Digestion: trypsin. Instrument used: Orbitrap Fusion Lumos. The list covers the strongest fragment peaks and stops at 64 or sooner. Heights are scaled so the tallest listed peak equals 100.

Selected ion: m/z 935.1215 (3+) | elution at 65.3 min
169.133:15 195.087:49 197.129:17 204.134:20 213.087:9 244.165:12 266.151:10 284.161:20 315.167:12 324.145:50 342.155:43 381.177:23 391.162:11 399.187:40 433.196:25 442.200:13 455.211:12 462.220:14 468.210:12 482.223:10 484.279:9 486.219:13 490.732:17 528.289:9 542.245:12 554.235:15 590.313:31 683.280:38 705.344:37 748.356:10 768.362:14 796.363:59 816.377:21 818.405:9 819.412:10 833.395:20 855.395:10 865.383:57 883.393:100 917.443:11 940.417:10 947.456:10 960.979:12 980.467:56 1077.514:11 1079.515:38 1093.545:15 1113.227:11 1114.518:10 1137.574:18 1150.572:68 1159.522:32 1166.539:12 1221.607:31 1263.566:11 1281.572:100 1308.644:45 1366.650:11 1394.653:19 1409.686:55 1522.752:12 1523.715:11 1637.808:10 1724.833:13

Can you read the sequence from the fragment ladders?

The precursor sits at m/z 935.1215 with charge 3+, so the neutral mass is 2802.343 Da.

y-ion series, C-terminus onward, starting at 19.018 (water plus a proton):
y2 204.134: +185.116 = perhaps G + K (order unknown)
y4 462.220: +258.086 = tentatively E + E
y5 590.313: +128.093 = K
y6 705.344: +115.031 = D
y7 833.395: +128.051 = Q
y8 980.467: +147.072 = F
y9 1093.545: +113.078 = L/I
y10 1150.572: +57.027 = G
y11 1221.607: +71.035 = A
y12 1308.644: +87.037 = S
y13 1409.686: +101.042 = T
y15 1637.808: +228.122 = perhaps D + L/I, or E + V (order unknown)
y16 1724.833: +87.025 = S
From the final y ion to the full peptide (MH+): 1078.52 = a stretch of undetermined residues

Beginning at a proton (1.007), read the b ions from the N-terminus:
b2 195.087: +194.080 = perhaps G + H (order unknown)
b3 342.155: +147.068 = F
b5 554.235: +212.080 = perhaps D + P (order unknown)
b6 683.280: +129.045 = E
b7 796.363: +113.083 = L/I
b8 883.393: +87.030 = S
b10 1079.515: +196.122 = perhaps P + V (order unknown)
b11 1166.539: +87.024 = S
b12 1281.572: +115.033 = D
b13 1394.653: +113.081 = L/I

These steps get as far as {194.080}F{212.080}ELS{196.122}SDLTSAGLFQDK{258.086}{185.116}, leaving the gaps open. L is written for L/I.

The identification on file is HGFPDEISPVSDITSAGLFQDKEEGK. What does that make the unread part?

Gap 194.080 -> HG (194.080)
Gap 212.080 -> PD (212.080)
Gap 196.122 -> PV (196.121)
Gap 258.086 -> EE (258.085)
Gap 185.116 -> GK (185.116)
The peptide's calculated mass is 2802.335 Da.

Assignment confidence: high, 99%
Explained peaks:
883.39: b8
1281.57: b12
1150.57: y10
796.36: b7
865.38: b8-H2O
980.47: y8
1409.69: y13
324.15: b3-H2O
195.09: b2
1308.64: y12
342.16: b3
399.19: PVSD internal
683.28: b6
1079.52: b10
705.34: y6
1221.61: y11
590.31: y5
433.20: b8-H2O^2
816.38: y7-NH3
204.13: y2
284.16: SPV internal
833.40: y7
1394.65: b13
197.13: PV internal
490.73: b9^2
1093.55: y9
169.13: PV-CO internal
554.24: b5
768.36: a7
462.22: y4
442.20: b8^2
1724.83: y16
1166.54: b11
960.98: y18^2
315.17: y3-H2O
455.21: PDEI internal
542.25: PDEIS internal
1263.57: b12-H2O
391.16: FQD internal
266.15: SPV-H2O internal
855.40: a8
748.36: b14^2
1637.81: y15
482.22: y8-NH3^2
213.09: PD internal